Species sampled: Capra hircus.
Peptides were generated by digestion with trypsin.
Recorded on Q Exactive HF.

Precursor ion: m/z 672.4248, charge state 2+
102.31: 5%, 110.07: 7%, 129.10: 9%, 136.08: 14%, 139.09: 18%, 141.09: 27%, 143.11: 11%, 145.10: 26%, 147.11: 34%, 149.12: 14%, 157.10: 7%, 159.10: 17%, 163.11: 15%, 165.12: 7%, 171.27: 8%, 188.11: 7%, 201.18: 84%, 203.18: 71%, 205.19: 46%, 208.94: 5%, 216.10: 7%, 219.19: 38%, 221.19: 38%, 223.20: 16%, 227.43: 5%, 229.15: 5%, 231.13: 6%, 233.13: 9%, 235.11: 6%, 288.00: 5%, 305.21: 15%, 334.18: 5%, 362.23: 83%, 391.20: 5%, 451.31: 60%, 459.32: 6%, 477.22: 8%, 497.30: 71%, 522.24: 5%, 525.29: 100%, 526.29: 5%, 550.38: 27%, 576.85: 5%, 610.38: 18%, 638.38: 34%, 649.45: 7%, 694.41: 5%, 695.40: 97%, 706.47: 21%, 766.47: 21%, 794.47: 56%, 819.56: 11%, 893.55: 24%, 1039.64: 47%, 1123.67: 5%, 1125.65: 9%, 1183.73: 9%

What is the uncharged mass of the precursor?
It is 1342.835 Da, since (m/z − 1.00728) × 2 gives that value.

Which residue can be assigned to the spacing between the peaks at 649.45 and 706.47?
The interval measures 57.02 and matches glycine (G), residue mass 57.02.

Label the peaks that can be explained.
451.31 y1, 550.38 y2, 649.45 y3, 706.47 y4, 819.56 y5, 362.23 b1, 525.29 b2, 638.38 b3, 695.40 b4, 794.47 b5, 893.55 b6, 497.30 a2, 610.38 a3, 766.47 a5, 129.10 int(GV-CO), 157.10 int(GV), 136.08 imm(Y), 305.21 cleaved tag

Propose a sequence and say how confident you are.
(itraq8)-GYIGVVK(itraq8), probability 0.99